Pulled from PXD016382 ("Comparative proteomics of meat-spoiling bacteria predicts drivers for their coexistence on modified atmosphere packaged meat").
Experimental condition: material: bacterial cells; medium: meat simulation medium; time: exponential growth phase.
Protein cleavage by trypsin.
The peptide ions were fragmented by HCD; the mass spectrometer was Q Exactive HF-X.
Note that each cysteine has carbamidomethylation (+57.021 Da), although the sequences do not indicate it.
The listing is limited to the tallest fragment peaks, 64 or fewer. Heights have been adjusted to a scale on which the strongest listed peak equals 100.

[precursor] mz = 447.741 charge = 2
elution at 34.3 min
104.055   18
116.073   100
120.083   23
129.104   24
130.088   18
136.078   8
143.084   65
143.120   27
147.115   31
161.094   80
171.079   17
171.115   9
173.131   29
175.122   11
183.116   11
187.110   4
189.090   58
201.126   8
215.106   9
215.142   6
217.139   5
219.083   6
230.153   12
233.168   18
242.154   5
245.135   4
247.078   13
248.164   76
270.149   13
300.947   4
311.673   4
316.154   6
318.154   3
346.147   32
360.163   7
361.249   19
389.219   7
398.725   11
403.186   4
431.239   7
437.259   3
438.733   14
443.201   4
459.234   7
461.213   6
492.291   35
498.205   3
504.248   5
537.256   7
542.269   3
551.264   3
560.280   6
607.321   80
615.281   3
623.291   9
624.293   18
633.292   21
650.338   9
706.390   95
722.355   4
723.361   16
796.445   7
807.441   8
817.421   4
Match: STVDMITK [confident]
Mods: none
Chemical formula: C37H67N9O14S
Calculated monoisotopic mass: 893.4528 Da
Explained intensity: 64%
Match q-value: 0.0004
Organism: Carnobacterium divergens
Neutral mass: 893.467 Da
Order not fixed by the main ion series: none
Marked peaks: immonium M at 104.055, y1-H2O at 129.104, y1-NH3 at 130.088, y1 at 147.115, a2 at 161.094, b2-H2O at 171.079, int. TV-CO at 173.131, int. TV-H2O at 183.116, int. VD-CO at 187.110, b2 at 189.090, int. TV at 201.126, int. VD at 215.106, int. IT at 215.142, int. MI-CO at 217.139, int. DM-CO at 219.083, y2-H2O at 230.153, int. MI at 245.135, int. DM at 247.078, y2 at 248.164, b3-H2O at 270.149, int. TVD at 316.154, int. VDM at 346.147, int. DMI at 360.163, y3 at 361.249, b4 at 403.186, prec-H2O^2 at 438.733, int. VDMI at 459.234, int. DMIT at 461.213, y4 at 492.291, y5 at 607.321, y6 at 706.390, y7 at 807.441